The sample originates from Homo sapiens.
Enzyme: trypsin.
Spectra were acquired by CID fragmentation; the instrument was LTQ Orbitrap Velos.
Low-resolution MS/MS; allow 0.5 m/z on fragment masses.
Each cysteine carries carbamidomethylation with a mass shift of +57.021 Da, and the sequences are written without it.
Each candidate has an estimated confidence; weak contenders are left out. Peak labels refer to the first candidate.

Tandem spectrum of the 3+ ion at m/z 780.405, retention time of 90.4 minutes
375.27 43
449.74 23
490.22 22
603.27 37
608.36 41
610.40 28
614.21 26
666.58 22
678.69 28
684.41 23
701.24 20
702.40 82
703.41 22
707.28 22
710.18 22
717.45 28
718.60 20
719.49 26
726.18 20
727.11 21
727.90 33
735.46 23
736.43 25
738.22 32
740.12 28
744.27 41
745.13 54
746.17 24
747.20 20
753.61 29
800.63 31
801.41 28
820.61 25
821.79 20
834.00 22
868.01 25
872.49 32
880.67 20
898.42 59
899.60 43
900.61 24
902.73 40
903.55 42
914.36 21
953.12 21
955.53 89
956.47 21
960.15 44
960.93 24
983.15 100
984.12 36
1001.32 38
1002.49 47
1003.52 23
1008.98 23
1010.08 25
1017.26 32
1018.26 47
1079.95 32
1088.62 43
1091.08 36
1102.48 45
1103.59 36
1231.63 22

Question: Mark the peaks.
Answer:
375.27	y3 +YGK(+8)
490.22	y4 +D
603.27	y5 +I
702.40	y6 +V
898.42	y8 +PV
449.74	y8²⁺
955.53	y9 +G
1102.48	y10 +F
1231.63	y11 +E
902.73	y16²⁺
960.15	y17²⁺ +N
1017.26	y18²⁺ +D
1091.08	y19²⁺ +F
727.90	y19³⁺
735.46	b7
983.15	b18²⁺
710.18	b19³⁺ +Y
610.40	b11-H2O²⁺
707.28	a7
703.41	y6 M+1
899.60	y8 M+1
956.47	y9 M+1
1103.59	y10 M+1

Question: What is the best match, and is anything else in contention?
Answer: GTFDNAETK(+8)K(+8)EFGPVVIDYGK(+8)
Confidence: almost certain, 99%

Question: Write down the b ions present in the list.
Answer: b7, b18 and b19.

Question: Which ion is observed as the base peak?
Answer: That's b18²⁺ at m/z 983.15, in other words the first 18 residues (GTFDNAETKKEFGPVVID), charge 2+.

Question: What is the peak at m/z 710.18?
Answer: The peak at m/z 710.18 comes from b19³⁺, that is, the first 19 residues (GTFDNAETKKEFGPVVIDY), charge 3+.